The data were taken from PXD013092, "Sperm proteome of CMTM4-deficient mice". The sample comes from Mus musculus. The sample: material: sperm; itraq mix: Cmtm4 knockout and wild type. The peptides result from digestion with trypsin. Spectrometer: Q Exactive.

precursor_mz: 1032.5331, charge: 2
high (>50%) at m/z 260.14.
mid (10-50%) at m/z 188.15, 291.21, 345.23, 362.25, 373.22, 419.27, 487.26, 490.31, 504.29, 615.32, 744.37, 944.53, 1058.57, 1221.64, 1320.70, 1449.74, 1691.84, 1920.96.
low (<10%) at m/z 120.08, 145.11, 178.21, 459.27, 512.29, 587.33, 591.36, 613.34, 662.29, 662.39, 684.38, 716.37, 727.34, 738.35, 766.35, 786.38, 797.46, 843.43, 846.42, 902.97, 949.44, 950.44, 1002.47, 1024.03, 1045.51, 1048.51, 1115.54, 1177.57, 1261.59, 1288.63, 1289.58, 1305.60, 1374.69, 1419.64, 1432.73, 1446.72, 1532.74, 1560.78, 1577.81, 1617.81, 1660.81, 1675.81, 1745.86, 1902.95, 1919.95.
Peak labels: no assignments
Sequence: unidentified